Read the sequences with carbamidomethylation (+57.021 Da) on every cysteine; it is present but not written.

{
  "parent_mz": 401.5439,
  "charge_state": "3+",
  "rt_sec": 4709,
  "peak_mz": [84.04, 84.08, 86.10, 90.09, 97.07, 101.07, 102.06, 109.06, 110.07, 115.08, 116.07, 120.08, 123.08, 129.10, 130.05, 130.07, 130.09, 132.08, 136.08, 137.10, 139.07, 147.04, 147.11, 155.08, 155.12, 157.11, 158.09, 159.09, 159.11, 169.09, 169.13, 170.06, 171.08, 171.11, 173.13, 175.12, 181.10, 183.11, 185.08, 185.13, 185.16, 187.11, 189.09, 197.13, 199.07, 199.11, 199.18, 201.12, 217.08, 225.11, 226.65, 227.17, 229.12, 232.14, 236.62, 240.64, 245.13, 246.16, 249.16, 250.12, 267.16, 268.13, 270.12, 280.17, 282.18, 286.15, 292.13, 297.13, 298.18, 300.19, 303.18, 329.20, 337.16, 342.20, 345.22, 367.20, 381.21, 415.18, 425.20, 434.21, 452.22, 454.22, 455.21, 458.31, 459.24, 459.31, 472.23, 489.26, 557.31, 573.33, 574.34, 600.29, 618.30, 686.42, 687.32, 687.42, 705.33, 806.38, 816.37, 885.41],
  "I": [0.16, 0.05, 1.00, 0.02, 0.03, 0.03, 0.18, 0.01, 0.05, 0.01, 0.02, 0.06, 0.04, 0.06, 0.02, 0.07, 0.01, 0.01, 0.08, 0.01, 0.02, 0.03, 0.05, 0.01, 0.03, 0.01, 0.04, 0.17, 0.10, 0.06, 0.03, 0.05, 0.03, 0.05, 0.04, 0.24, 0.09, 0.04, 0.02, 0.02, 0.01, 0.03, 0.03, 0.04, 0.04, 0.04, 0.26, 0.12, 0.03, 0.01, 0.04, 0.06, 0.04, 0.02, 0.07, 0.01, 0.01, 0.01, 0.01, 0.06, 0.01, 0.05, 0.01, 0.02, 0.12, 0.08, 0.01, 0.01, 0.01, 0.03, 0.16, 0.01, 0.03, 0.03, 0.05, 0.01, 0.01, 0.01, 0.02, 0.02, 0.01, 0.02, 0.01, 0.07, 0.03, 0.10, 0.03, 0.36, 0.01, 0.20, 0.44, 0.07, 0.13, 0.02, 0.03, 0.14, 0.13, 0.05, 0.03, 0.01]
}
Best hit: LSVPTSEWQR 99%
Formula: C53H83N15O17; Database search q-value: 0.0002; Order not fixed by the main ion series: L1-S2
Peak assignments: 175.12 (y(1)), 303.18 (y(2)), 489.26 (y(3)), 245.13 (y(3) 2+), 618.30 (y(4)), 705.33 (y(5)), 806.38 (y(6)), 452.22 (y(7) 2+), 201.12 (b(2)), 300.19 (b(3)), 157.11 (y(1)-H2O), 158.09 (y(1)-NH3), 286.15 (y(2)-NH3), 472.23 (y(3)-NH3), 236.62 (y(3)-NH3 2+), 600.29 (y(4)-H2O), 687.32 (y(5)-H2O), 885.41 (y(7)-H2O), 183.11 (b(2)-H2O), 282.18 (b(3)-H2O), 173.13 (a(2)), 159.11 (int SV-CO), 169.13 (int VP-CO), 171.08 (int TS-H2O), 171.11 (int PT-CO), 181.10 (int PT-H2O), 187.11 (int SV), 189.09 (int TS), 197.13 (int VP), 199.07 (int SE-H2O), 199.11 (int PT), 217.08 (int SE), 280.17 (int VPT-H2O), 298.18 (int VPT), 415.18 (int PTSE), 84.04 (imm(E-H2O)), 86.10 (imm(L/I)), 101.07 (imm(Q)), 102.06 (imm(E)), 159.09 (imm(W))

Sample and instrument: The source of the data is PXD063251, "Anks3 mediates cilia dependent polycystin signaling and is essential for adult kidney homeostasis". The specimen is from Mus musculus. Experimental condition: strain: Pkd1 flox/flox; Pax8rtTA; TetOCre; material: primary kidney cell culture; extract: anti-Anks3 immunoprecipitate, 75 kDa gel band. The sample was digested using trypsin. The experiment used Q Exactive Plus as its mass spectrometer.